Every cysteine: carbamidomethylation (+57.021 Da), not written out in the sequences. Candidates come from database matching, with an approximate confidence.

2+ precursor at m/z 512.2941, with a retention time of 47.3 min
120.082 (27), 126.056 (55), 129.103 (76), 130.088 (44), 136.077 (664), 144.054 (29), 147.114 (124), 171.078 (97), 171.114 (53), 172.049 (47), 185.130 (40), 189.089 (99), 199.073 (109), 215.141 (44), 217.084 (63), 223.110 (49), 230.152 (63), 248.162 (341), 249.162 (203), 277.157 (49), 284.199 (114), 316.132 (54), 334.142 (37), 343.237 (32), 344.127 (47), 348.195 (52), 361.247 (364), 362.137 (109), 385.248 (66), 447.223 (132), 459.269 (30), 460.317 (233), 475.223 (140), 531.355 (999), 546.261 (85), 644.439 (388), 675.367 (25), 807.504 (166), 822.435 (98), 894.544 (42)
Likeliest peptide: ESYIAVLTK
Assignment confidence: almost certain
Precursor mass error: +8.6 ppm | Explained intensity: 87% | Bond coverage: 8 of 8 | Order taken from the database: none
Explained peaks:
531.36  y5
136.08  imm Y
644.44  y6
361.25  y3
248.16  y2
460.32  y4
249.16  internal YI-CO
807.50  y7
475.22  b4-H2O
147.11  y1
284.20  internal IAV
199.07  b2-H2O
362.14  b3-H2O
189.09  a2
546.26  b5-H2O
129.10  y1-H2O
385.25  internal AVLT
230.15  y2-H2O
217.08  b2
171.11  internal AV
348.20  internal YIA
277.16  internal YI
130.09  y1-NH3
215.14  internal LT
894.54  y8
185.13  internal IA
343.24  y3-H2O

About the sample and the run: The material is from Homo sapiens. Spectra were acquired by HCD fragmentation.